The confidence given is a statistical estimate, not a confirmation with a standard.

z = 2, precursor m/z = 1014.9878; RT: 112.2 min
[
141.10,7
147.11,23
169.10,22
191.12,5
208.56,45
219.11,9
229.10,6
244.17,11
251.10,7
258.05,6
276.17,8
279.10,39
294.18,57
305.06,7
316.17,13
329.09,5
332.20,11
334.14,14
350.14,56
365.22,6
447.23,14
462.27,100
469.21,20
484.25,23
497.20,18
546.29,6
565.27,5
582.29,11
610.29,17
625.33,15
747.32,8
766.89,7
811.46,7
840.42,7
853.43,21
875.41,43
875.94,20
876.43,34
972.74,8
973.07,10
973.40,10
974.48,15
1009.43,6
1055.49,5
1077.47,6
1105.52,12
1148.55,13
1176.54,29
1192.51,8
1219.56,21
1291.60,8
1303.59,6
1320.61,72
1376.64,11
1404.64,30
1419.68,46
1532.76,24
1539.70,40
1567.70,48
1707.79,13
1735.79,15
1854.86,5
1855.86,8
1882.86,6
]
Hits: none found

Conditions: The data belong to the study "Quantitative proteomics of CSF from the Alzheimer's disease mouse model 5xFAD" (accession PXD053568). The sample originates from Mus musculus. Experimental condition: material: cerebrospinal fluid. Protease for the digest: trypsin. Spectra from Q Exactive HF, fragmentation method HCD.